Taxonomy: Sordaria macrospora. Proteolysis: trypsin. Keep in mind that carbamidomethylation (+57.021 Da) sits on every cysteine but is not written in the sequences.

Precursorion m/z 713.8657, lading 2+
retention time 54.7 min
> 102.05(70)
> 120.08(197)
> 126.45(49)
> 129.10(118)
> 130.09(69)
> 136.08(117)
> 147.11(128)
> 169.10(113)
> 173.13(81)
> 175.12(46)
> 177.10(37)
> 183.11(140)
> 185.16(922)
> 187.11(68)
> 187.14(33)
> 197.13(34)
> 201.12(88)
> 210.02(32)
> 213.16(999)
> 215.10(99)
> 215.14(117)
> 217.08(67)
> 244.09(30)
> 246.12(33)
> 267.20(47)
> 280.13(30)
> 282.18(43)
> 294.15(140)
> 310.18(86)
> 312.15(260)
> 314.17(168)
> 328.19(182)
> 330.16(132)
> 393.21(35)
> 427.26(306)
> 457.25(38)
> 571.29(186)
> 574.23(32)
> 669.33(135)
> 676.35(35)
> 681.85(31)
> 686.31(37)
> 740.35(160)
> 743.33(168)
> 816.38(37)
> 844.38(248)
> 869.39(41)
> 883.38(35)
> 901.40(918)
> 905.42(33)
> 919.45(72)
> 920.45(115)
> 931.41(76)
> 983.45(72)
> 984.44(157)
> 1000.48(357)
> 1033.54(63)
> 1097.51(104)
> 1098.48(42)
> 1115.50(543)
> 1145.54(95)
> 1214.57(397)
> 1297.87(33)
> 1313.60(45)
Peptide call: VLVDVGTGDNFYK
Estimated confidence: 0.99
Theoretical neutral mass: 1425.7140 Da
Precursor mass error: +2.0 ppm
Explained intensity: 69%
Bonds covered: 11 of 12
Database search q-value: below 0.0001
Protein: S-formylglutathione hydrolase (SMACR_02251, A0A8S8ZJR2)
Observed mass: 1425.717 Da
Order taken from the database: V1-L2
Identified fragments: 120.08 [Imm-F]; 129.10 [y1-H2O]; 130.09 [y1-NH3]; 136.08 [Imm-Y]; 147.11 [y1]; 185.16 [a2]; 187.11 [internal VD-CO]; 213.16 [b2]; 215.10 [internal VD]; 310.18 [y2]; 314.17 [internal VDV]; 328.19 [internal LVD]; 427.26 [b4]; 457.25 [y3]; 571.29 [y4]; 686.31 [y5]; 743.33 [y6]; 844.38 [y7]; 901.40 [y8]; 983.45 [y9-NH3]; 1000.48 [y9]; 1098.48 [y10-NH3]; 1115.50 [y10]; 1214.57 [y11]